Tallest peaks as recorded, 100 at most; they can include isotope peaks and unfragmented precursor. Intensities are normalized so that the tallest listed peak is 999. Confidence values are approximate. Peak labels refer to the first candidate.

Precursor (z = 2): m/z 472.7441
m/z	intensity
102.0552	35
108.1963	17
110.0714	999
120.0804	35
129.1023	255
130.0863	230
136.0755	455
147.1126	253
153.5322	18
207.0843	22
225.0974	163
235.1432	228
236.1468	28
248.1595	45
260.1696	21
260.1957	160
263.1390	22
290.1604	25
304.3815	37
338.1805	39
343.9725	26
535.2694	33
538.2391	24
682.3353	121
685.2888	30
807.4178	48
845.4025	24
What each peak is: 147.1126: y1 | 260.1957: y2 | 807.4178: y7 | 225.0974: b2 | 338.1805: b3 | 685.2888: b6 | 129.1023: y1-H2O | 130.0863: y1-NH3 | 207.0843: b2-H2O | 538.2391: b5-H2O | 102.0552: immonium E | 110.0714: immonium H
Call: HSIMSELK (90%)
Calculated mass: 943.4797 Da
Mass error: -6.4 ppm
Backbone bonds with an ion: 5 of 7
Stretches of unproven order: M4-E6

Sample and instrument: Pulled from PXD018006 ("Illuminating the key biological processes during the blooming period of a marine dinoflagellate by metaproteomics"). The sample was taken from Prorocentrum donghaiense. Conditions of this sample: material: cells (field phytoplankton); setting: coastal sea, dinoflagellate bloom area; extract: tryptic peptides, high-pH reversed-phase fraction. Peptides were generated by digestion with trypsin. MS instrument: Q Exactive HF | fragmentation: HCD.